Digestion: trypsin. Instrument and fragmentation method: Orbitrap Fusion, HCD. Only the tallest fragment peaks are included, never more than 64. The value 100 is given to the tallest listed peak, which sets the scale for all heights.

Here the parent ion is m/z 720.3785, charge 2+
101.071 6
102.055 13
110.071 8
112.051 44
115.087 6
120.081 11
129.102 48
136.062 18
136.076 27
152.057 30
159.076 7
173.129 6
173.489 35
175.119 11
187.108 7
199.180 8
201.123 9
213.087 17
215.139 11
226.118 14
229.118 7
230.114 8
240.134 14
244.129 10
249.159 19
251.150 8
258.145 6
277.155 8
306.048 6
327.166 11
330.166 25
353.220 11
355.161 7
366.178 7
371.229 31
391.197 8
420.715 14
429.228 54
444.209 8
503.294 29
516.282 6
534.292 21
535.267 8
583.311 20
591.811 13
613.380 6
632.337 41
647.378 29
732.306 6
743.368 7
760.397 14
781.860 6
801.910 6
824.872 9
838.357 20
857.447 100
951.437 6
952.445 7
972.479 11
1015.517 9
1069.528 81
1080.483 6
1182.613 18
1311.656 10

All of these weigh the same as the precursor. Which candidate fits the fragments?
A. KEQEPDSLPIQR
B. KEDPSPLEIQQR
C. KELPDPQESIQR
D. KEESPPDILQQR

Option C. Totals of matched b and y ions: 5 for A, 6 for B, 15 for C and 5 for D.

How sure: confident, 99%
Assigned peaks: 175.119 [y1], 503.294 [y4], 632.337 [y5], 760.397 [y6], 857.447 [y7], 429.228 [y7^2+], 972.479 [y8], 1069.528 [y9], 535.267 [y9^2+], 1182.613 [y10], 591.811 [y10^2+], 1311.656 [y11], 258.145 [b2], 371.229 [b3], 583.311 [b5], 743.368 [y6-NH3], 420.715 [y7-NH3^2+], 240.134 [b2-H2O], 353.220 [b3-H2O], 173.129 [int. SI-CO], 201.123 [int. SI], 213.087 [int. PD], 226.118 [int. PQ], 330.166 [int. ESI], 355.161 [int. PQE], 101.071 [immonium Q], 102.055 [immonium E]